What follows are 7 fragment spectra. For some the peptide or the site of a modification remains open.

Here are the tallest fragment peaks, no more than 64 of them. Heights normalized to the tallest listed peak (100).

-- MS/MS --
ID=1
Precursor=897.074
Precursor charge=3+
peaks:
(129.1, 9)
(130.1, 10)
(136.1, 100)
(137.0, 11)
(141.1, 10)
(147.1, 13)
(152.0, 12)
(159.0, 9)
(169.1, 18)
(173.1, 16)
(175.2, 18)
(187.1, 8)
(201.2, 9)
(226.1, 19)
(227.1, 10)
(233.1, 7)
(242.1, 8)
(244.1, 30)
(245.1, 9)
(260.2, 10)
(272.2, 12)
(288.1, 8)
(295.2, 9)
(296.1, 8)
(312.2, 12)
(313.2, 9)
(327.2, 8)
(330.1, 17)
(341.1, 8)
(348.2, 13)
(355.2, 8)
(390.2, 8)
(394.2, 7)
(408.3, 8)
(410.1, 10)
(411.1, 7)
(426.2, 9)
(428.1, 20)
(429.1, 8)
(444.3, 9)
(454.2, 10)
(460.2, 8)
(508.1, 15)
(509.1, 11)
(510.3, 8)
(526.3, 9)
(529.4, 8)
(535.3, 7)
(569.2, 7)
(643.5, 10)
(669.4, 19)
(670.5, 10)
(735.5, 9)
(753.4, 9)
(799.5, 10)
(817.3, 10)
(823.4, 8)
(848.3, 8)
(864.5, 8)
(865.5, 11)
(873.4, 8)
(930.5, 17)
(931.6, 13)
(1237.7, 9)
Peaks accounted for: no ion series assigned
Proposed peptide: none found

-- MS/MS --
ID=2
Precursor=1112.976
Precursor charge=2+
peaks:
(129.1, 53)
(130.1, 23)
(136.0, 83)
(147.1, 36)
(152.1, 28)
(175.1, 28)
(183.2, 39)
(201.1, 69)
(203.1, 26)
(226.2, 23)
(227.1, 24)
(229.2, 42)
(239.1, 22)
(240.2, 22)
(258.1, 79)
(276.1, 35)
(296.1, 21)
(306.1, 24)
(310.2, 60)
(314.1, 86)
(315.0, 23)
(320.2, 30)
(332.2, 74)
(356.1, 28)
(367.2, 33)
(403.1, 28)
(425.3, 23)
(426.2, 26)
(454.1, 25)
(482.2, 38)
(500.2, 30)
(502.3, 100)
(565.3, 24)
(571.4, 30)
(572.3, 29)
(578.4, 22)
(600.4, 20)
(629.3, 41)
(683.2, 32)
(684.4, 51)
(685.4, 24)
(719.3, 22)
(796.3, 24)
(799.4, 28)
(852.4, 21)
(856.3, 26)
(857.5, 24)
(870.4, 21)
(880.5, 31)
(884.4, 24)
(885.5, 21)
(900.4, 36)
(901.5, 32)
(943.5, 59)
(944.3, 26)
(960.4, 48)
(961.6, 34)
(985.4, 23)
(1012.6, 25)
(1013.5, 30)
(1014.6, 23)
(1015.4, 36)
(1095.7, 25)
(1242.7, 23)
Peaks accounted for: no ion series assigned
Proposed peptide: no peptide assigned

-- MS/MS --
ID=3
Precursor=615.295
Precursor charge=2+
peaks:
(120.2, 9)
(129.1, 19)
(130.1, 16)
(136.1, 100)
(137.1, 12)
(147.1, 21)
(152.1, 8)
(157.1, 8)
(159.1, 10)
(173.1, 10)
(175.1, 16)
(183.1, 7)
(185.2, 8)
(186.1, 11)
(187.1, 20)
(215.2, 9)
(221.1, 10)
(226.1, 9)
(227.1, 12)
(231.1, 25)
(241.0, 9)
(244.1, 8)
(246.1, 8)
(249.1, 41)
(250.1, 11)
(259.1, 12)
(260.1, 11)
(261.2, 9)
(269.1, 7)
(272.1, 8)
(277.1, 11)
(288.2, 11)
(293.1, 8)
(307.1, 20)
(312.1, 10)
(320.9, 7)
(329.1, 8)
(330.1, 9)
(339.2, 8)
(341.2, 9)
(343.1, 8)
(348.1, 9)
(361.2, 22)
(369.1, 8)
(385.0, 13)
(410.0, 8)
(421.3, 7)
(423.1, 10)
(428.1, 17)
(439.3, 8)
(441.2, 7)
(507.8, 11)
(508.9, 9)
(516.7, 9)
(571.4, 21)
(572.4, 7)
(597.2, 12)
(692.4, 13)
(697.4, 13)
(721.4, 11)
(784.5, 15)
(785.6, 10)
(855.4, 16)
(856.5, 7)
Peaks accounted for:
147.1: y1 +K
361.2: y3 +TL
571.4: y5 +PL
277.1: b2 +EF
348.1: b3 +A
129.1: y1-H2O
320.9: y6-H3PO4(2+)
697.4: y7-H3PO4
784.5: y8-H3PO4
855.4: y9-H3PO4
259.1: b2-H2O
330.1: b3-H2O
249.1: a2
120.2: immonium F
572.4: y5 iso1
785.6: y8-H3PO4 iso1
856.5: y9-H3PO4 iso1
Proposed peptide: EFASGS[Phospho]PLTLK 0.90 / EFAS[Phospho]GSPLTLK 0.05
Modifications: phosphorylation on S6
Explained intensity: 30%
Bonds covered: 5 of 10

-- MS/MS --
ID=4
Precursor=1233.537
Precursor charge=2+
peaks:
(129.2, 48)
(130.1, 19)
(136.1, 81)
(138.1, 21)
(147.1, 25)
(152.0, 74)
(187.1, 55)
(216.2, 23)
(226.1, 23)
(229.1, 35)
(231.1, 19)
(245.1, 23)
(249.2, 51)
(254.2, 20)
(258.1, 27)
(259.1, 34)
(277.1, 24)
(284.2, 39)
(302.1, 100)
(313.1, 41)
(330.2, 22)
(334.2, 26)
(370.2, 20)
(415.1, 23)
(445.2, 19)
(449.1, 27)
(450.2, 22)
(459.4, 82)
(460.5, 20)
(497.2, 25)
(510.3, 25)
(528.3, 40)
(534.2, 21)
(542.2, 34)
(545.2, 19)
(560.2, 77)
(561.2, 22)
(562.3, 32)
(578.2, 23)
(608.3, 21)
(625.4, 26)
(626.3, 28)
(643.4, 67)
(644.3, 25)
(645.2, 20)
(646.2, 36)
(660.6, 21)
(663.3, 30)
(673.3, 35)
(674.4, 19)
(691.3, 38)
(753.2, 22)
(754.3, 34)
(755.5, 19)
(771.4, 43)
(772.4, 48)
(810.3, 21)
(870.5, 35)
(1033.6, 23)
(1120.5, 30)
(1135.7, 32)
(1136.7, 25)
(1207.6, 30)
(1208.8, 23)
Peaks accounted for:
147.1: y1 +K
459.4: y4 +PSK
626.3: y5 +S[Phospho]
277.1: b2 +EF
334.2: b3 +G
578.2: b5 +ED
691.3: b6 +L
129.2: y1-H2O
258.1: y2-NH3
528.3: y5-H3PO4
608.3: y5-H2O
643.4: y6-H3PO4
771.4: y7-H3PO4
870.5: y8-H3PO4
1033.6: y9-H3PO4
1207.6: y11-H3PO4
259.1: b2-H2O
445.2: b4-H2O
560.2: b5-H2O
673.3: b6-H2O
772.4: b7-H2O
249.2: a2
663.3: a6
1120.5: y10-H3PO4 or y20-H3PO4(2+)
136.1: immonium Y
460.5: y4 iso1
561.2: b5-H2O iso1
644.3: y6-H3PO4 iso1
674.4: b6-H2O iso1
1208.8: y11-H3PO4 iso1
Proposed peptide: EFGEDLVEQNSSYVQDS[Phospho]PSKK 0.98
Modifications: phosphorylation on S17
Explained intensity: 52%
Bonds covered: 7 of 20

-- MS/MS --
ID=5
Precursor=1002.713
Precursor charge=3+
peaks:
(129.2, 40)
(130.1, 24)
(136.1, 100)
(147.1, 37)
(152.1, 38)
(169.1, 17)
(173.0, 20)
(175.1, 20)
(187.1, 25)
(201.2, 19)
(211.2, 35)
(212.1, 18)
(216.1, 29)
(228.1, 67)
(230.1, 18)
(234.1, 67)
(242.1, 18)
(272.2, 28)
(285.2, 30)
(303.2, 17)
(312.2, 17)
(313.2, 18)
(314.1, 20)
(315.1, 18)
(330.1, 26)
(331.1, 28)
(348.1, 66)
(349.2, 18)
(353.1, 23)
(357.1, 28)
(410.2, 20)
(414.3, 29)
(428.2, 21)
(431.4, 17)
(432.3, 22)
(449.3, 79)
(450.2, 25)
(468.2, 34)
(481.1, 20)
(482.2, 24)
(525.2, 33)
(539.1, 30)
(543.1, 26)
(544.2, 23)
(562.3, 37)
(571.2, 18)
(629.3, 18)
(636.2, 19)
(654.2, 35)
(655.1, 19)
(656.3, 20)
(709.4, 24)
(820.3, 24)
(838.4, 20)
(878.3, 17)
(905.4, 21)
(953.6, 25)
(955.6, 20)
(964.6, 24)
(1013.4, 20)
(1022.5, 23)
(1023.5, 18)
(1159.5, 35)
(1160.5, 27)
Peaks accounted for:
147.1: y1 +K
234.1: y2 +S
348.1: y3 +N
449.3: y4 +T
562.3: y5 +L
709.4: y6 +F
838.4: y7 +E
953.6: y8 +D
629.3: y10(2+) +HS[Phospho]
1013.4: y17(2+)
228.1: b2 +VQ
285.2: b3 +G
414.3: b4 +E
129.2: y1-H2O
216.1: y2-H2O
330.1: y3-H2O
331.1: y3-NH3
432.3: y4-NH3
1022.5: y9-H3PO4
1159.5: y10-H3PO4
964.6: y17-H3PO4(2+)
820.3: y7-H2O or y14-H3PO4(2+)
136.1: immonium Y
450.2: y4 iso1
1023.5: y9-H3PO4 iso1
1160.5: y10-H3PO4 iso1
Proposed peptide: VQGES[Phospho]DGDISSDNDSYHS[Phospho]DEFLTNSK 0.50 / VQGESDGDISSDNDS[Phospho]YHS[Phospho]DEFLTNSK 0.10 / VQGES[Phospho]DGDIS[Phospho]SDNDSYHSDEFLTNSK 0.05 / VQGESDGDIS[Phospho]SDNDSYHS[Phospho]DEFLTNSK 0.05

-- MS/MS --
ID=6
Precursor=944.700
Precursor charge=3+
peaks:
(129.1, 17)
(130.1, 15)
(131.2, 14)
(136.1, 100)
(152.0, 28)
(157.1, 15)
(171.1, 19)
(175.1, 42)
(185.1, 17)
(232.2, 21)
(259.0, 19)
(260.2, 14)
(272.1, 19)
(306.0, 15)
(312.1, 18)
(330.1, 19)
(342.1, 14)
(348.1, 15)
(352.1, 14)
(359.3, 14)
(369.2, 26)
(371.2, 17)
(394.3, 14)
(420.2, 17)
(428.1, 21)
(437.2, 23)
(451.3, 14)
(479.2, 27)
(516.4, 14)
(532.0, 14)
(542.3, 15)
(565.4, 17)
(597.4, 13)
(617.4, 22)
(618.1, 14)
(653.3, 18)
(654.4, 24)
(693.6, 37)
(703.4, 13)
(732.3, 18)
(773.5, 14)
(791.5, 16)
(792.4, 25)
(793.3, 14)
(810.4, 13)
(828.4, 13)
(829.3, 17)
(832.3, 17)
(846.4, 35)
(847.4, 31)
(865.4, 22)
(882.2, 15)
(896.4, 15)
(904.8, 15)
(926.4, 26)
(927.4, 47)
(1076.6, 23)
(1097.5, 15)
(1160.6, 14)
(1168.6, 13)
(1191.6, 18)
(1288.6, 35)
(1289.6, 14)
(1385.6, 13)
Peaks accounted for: no ion series assigned
Proposed peptide: unknown

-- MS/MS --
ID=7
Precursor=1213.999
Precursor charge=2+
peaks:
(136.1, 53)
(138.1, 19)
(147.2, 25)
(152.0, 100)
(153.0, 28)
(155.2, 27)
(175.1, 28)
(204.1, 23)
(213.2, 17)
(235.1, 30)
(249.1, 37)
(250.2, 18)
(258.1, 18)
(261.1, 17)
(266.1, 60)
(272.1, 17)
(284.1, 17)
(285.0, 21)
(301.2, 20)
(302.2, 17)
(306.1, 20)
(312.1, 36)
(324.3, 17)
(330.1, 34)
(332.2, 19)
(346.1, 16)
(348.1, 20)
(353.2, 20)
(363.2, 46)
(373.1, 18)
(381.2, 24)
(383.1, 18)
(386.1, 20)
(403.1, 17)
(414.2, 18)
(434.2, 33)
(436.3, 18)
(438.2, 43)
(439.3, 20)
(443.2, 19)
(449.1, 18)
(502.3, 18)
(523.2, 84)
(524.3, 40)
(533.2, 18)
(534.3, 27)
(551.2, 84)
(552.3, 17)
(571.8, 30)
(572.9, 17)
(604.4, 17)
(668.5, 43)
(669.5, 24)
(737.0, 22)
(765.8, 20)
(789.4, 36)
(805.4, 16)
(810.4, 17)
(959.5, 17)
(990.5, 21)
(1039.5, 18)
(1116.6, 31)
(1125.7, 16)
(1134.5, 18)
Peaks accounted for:
147.2: y1 +K
434.2: y4 +LSS
668.5: y6 +PH
266.1: b2 +HQ
381.2: b3 +D
438.2: b4 +G
551.2: b5 +L
1039.5: b9
249.1: b2-NH3
363.2: b3-H2O
534.3: b5-NH3
353.2: a3
136.1: immonium Y
552.3: b5 iso1
669.5: y6 iso1
Proposed peptide: HQDGLPYIDDSPSS[Phospho]S[Phospho]PHLSSK 0.30 / HQDGLPYIDDS[Phospho]PSSS[Phospho]PHLSSK 0.25 / HQDGLPYIDDSPS[Phospho]SS[Phospho]PHLSSK 0.25

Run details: The sample was prepared from Mus musculus. Spectra from Orbitrap Fusion Lumos. Fragment tolerance: 0.5 m/z.